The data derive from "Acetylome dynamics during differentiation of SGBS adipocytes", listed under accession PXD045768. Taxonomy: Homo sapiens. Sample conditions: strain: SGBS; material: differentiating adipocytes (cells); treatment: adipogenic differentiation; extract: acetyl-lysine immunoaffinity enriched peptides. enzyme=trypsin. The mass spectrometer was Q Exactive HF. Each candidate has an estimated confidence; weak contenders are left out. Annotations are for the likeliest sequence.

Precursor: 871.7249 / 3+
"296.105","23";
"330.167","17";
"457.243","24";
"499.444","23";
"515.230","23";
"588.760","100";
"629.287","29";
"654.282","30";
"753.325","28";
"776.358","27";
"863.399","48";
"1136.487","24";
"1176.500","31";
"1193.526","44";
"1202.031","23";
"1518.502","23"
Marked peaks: 457.243 (y3), 629.287 (y5), 776.358 (y6), 863.399 (y7), 1136.487 (y9), 1193.526 (y10), 515.230 (b4), 753.325 (b6), 1176.500 (b9), 588.760 (b9++), 654.282 (b10++)
Best match: DVYHHTFFEMLGSWSFGDYFK (confident)
Calculated mass: 2612.1471 Da | Matched intensity: 79% | Backbone bonds with an ion: 10 of 20 | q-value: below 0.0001 | Protein match: Alanine--tRNA ligase, cytoplasmic (AARS1, P49588) | Organism: Homo sapiens | Order not fixed by the main ion series: D1-H4, H5-T6, F7-E9, S13-W14, G17-D18, Y19-K21